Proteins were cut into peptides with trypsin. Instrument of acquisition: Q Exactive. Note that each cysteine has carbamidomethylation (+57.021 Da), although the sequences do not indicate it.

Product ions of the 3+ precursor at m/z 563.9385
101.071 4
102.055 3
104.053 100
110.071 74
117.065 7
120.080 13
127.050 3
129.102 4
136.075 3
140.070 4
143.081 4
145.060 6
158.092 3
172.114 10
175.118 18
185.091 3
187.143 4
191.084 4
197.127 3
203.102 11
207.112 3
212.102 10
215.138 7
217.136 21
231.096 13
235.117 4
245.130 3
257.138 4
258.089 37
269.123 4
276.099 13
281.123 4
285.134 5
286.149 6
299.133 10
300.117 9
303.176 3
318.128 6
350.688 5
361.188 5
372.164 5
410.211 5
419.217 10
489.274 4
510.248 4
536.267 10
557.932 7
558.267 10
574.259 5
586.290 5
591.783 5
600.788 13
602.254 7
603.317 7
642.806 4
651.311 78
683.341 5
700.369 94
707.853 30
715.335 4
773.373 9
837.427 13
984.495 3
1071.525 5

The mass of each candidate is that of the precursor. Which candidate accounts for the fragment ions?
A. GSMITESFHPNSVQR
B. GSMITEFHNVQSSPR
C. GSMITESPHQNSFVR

Best fit: A
The number of matched b and y ions is 17 for A, 9 for B and 10 for C.

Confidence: 99%
Fragment matches: 101.071 imm. Q; 102.055 imm. E; 104.053 imm. M; 110.071 imm. H; 117.065 a2; 120.080 imm. F; 127.050 b2-H2O; 145.060 b2; 158.092 y1-NH3; 175.118 y1; 187.143 int. IT-CO; 197.127 int. IT-H2O; 203.102 int. TE-CO; 212.102 int. PN; 215.138 int. IT; 217.136 int. MI-CO; 231.096 int. TE; 235.117 int. HP; 245.130 int. MI; 257.138 int. FH-CO; 258.089 b3-H2O; 276.099 b3; 281.123 int. PNS-H2O; 285.134 int. FH; 286.149 y2-NH3; 299.133 int. PNS; 300.117 int. TES-H2O; 303.176 y2; 318.128 int. TES; 350.688 y6 2+; 372.164 int. SFH; 410.211 y7-H2O 2+; 419.217 y7 2+; 489.274 y4; 536.267 y9 2+; 557.932 prec-H2O 3+; 558.267 prec-H2O 3+ iso1; 586.290 y5-NH3; 591.783 y10-H2O 2+; 600.788 y10 2+; 603.317 y5; 651.311 y11 2+; 683.341 y6-NH3; 700.369 y6; 707.853 y12 2+; 773.373 y13 2+; 837.427 y7; 984.495 y8; 1071.525 y9